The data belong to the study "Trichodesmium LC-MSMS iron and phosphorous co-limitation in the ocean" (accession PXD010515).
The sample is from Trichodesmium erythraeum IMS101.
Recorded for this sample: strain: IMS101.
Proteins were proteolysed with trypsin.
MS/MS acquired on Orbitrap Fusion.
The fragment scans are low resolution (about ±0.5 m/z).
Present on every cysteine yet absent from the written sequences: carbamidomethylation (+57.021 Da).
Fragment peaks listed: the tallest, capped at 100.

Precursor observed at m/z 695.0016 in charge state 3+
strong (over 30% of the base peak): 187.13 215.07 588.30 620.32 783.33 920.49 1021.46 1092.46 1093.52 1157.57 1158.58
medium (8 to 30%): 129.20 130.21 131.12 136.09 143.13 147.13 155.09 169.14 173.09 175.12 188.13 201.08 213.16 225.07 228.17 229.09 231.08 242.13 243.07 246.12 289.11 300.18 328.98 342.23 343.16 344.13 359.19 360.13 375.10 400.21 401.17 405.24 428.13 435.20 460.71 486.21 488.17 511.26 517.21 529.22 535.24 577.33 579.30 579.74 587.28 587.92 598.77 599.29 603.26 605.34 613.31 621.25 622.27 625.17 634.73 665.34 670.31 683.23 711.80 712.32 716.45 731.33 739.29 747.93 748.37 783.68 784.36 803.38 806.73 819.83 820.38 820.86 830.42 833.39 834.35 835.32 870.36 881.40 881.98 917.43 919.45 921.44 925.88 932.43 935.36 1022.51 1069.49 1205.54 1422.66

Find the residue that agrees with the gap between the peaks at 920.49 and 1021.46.
The peaks are 100.97 apart, matching threonine (T) with residue mass 101.05.

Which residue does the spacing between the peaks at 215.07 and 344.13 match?
The gap equals 129.06 and corresponds to glutamate (E), which has a residue mass of 129.04.

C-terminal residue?
Arginine, written R.

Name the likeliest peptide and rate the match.
TLETSEGCIATHYNAIFR
Reliability: 99%

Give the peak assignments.
m/z 136.09: imm. Y
m/z 175.12: y1
m/z 187.13: a2
m/z 215.07: b2
m/z 344.13: b3
m/z 435.20: y3
m/z 460.71: y7++
m/z 511.26: y8++
m/z 603.26: y10++ or y5-NH3
m/z 620.32: y5
m/z 683.23: y11++
m/z 712.32: y12++
m/z 783.33: y6
m/z 820.38: y14++
m/z 870.36: y15++
m/z 881.40: b16++
m/z 920.49: y7
m/z 921.44: y7 13C
m/z 935.36: y16++
m/z 1021.46: y8
m/z 1022.51: y8 13C
m/z 1092.46: y9
m/z 1205.54: y10
m/z 1422.66: y12